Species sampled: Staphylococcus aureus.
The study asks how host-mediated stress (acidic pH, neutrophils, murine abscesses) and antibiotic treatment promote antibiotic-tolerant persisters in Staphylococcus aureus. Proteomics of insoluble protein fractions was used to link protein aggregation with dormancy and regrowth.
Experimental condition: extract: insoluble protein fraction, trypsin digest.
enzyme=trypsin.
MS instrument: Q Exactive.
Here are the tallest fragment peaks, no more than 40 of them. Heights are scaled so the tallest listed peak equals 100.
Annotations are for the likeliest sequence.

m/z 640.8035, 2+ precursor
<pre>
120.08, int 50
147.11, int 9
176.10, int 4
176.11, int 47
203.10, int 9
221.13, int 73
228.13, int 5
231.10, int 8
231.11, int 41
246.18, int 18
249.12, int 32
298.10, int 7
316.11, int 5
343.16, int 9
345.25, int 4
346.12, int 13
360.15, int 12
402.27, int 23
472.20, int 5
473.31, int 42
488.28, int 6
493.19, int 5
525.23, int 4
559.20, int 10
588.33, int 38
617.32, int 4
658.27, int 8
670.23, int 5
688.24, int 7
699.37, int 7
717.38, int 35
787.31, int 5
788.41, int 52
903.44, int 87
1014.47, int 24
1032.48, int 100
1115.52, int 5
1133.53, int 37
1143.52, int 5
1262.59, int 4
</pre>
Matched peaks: 147.11 y1 +K | 246.18 y2 +V | 345.25 y3 +V | 402.27 y4 +G | 473.31 y5 +A | 588.33 y6 +D | 717.38 y7 +E | 788.41 y8 +A | 903.44 y9 +D | 1032.48 y10 +E | 1133.53 y11 +T | 249.12 b2 +FT | 493.19 b4 +ED | 699.37 y7-H2O | 1014.47 y10-H2O | 1115.52 y11-H2O | 231.11 b2-H2O | 360.15 b3-H2O | 221.13 a2 | 203.10 int(TE-CO) | 228.13 int(AGV) | 231.10 int(TE) | 298.10 int(EDA-H2O) | 316.11 int(EDA) | 343.16 int(DAGV) | 346.12 int(TED) | 120.08 imm(F)
Peptide: FTEDAEDAGVVK
Probability: 99%
PTMs: none
Theoretical neutral mass: 1279.5932 Da
Backbone bonds with an ion: 11 of 11
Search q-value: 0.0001
Measured neutral mass: 1279.592 Da
Order taken from the database: none